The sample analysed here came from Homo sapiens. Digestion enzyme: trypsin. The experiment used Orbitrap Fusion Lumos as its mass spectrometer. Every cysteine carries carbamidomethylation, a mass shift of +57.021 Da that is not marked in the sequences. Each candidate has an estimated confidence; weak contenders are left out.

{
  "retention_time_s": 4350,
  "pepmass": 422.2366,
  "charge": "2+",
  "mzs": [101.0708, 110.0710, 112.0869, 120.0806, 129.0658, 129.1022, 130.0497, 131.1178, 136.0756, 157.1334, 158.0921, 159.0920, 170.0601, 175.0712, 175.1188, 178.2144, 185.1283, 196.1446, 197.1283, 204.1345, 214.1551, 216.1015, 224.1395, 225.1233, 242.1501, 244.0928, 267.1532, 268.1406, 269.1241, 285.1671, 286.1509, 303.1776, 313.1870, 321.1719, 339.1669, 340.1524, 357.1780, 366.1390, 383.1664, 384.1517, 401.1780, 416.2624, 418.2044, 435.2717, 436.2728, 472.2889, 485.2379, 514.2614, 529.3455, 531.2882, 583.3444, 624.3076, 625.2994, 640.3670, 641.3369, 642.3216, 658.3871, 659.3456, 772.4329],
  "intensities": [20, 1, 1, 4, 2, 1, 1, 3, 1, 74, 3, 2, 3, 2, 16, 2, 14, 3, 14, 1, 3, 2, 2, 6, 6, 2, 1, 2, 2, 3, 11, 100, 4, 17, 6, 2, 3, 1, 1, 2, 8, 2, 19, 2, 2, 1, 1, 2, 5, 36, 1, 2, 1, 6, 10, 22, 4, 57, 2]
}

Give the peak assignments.
101.07 imm(Q), 112.09 imm(R-NH3), 157.13 a2, 158.09 y1-NH3, 175.12 y1, 185.13 b2, 214.16 internal LQ-CO, 242.15 internal LQ, 244.09 internal DQ, 285.17 y2-H2O, 286.15 y2-NH3, 303.18 y2, 313.19 b3, 321.17 y5-H2O²⁺, 357.18 internal QLD, 401.18 y3-NH3, 418.20 y3, 485.24 internal QLDQ, 514.26 y4-NH3, 531.29 y4, 641.34 y5-H2O, 642.32 y5-NH3, 659.35 y5, 772.43 y6

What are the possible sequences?
ALQLDQR 99%

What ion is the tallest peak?
That's y2 at m/z 303.1776, in other words the last 2 residues (QR), charge 1+.